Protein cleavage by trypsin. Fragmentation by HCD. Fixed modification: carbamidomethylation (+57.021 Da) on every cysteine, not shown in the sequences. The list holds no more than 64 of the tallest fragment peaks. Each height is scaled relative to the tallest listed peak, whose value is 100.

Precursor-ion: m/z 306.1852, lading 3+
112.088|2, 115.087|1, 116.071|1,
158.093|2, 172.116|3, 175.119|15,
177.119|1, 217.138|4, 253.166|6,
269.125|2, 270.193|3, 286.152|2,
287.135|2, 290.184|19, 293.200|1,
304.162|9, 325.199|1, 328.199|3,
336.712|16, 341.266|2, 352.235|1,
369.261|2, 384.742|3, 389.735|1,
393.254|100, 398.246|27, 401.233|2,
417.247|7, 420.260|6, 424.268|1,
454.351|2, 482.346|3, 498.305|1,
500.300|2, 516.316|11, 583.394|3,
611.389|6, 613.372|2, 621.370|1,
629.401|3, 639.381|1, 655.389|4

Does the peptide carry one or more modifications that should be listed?
No, nothing to report.

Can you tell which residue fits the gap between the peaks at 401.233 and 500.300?
gap=99.067; residue=valine (V); residue mass=99.068

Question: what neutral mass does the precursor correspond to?
It is 915.534 Da, since (m/z − 1.00728) × 3 gives that value.

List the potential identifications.
MLRVIER
ID confidence: 0.99

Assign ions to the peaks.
[(112.088, "imm. R-NH3"), (158.093, "y(1)-NH3"), (175.119, "y(1)"), (217.138, "a(2)"), (270.193, "int. LR"), (286.152, "y(2)-H2O"), (287.135, "y(2)-NH3"), (304.162, "y(2)"), (328.199, "y(5)-NH3^2"), (336.712, "y(5)^2"), (369.261, "int. LRV"), (384.742, "y(6)-NH3^2"), (393.254, "y(6)^2"), (401.233, "b(3)"), (417.247, "y(3)"), (482.346, "int. LRVI"), (498.305, "y(4)-H2O"), (500.300, "b(4)"), (516.316, "y(4)"), (655.389, "y(5)-NH3")]

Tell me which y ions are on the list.
y1, y2, y3, y4, y5 and y6.

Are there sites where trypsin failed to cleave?
n = 1; after R3.

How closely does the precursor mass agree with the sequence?
The theoretical m/z is 306.1847, which gives an error of +1.5 ppm.